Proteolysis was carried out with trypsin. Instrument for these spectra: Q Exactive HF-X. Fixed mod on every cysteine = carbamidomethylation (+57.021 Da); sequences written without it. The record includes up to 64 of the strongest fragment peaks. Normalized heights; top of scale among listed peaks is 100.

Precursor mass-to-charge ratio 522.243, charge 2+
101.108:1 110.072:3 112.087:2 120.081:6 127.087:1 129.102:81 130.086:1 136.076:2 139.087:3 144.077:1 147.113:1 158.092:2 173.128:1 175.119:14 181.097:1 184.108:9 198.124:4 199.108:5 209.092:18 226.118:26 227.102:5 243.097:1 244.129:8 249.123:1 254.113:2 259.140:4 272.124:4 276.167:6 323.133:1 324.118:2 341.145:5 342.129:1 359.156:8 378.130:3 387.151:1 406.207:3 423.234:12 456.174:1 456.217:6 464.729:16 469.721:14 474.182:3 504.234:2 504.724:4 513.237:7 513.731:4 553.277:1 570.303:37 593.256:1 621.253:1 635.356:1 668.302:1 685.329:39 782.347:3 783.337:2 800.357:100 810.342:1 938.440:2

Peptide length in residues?
Residues: 8.

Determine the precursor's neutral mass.
Mass (neutral) 1042.471 Da, computed as (m/z − 1.00728) × 2.

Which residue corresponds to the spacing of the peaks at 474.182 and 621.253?
Spacing 147.071 -> phenylalanine (F), residue mass 147.068.

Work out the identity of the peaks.
y1 = 175.12, y2 = 276.17, y3 = 423.23, y4 = 570.30, y5 = 685.33, y6 = 800.36, y7²⁺ = 464.73, b2 = 244.13, b3 = 359.16, b4 = 474.18, b5 = 621.25, y1-NH3 = 158.09, y2-NH3 = 259.14, y3-NH3 = 406.21, y4-NH3 = 553.28, y5-NH3 = 668.30, y6-H2O = 782.35, y6-NH3 = 783.34, y7-NH3²⁺ = 456.22, b2-H2O = 226.12, b2-NH3 = 227.10, b3-H2O = 341.15, b3-NH3 = 342.13, b4-H2O = 456.17, a5 = 593.26, precursor-H2O²⁺ = 513.24, precursor-NH3²⁺ = 513.73, internal FT = 249.12, internal DDF = 378.13, immonium K = 101.11, immonium R-NH3 = 112.09, immonium F = 120.08

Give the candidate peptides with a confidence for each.
  DKDDFFTR (almost certain, 99%)

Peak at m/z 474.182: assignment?
What appears at m/z 474.182 is b4, namely the first 4 residues (DKDD), charge 1+.

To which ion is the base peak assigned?
m/z 800.357 is identified as y6, representing the last 6 residues (DDFFTR), charge 1+.